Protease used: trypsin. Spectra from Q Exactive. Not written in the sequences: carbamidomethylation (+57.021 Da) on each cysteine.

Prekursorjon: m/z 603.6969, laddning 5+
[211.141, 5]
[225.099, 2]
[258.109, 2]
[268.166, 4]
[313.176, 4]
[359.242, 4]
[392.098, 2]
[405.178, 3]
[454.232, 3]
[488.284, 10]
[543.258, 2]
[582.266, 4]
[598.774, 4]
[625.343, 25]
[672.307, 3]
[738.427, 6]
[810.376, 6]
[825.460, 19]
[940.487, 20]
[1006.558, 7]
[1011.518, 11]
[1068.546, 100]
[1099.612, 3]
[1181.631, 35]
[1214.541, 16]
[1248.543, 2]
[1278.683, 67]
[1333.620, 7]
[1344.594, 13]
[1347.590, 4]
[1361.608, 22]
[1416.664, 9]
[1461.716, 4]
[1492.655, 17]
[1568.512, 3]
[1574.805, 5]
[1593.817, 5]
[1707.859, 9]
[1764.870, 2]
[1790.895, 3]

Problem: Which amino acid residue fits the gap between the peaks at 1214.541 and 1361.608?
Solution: The residue mass of phenylalanine (F) is 147.068, which matches the gap of 147.067.

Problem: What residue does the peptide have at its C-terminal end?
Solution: Arginine (R).

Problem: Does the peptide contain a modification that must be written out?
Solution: Nope.

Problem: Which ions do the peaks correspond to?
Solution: 359.242 -> y3 +AIR, 488.284 -> y4 +E, 625.343 -> y5 +H, 313.176 -> y5(2+), 738.427 -> y6 +I, 825.460 -> y7 +S, 940.487 -> y8 +D, 1011.518 -> y9 +A, 1068.546 -> y10 +G, 1181.631 -> y11 +L, 1278.683 -> y12 +P, 225.099 -> b2 +HS, 582.266 -> b5 +DNK, 810.376 -> b7 +ID, 543.258 -> b9(2+) +FQ, 1214.541 -> b10 +E, 1361.608 -> b11 +F, 1492.655 -> b12 +M, 598.774 -> b10-18(2+), 1344.594 -> b11-17, 672.307 -> b11-18(2+), 1333.620 -> a11, 258.109 -> int. QE, 268.166 -> int. PLG, 405.178 -> int. FQE, 454.232 -> int. PLGAD

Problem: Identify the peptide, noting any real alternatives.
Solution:
* HSDNKIDFQEFMIMPLGADSIHEAIR (confident, 99%)

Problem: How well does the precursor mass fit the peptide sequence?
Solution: Calculated m/z 603.6958 implies an error of +1.8 ppm.

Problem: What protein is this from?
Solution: Enolase (eno, A0AAE6M6D2, Treponema phagedenis), residues 155 to 180.

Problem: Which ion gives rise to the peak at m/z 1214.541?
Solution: m/z 1214.541, ion b10, the first 10 residues (HSDNKIDFQE), charge 1+.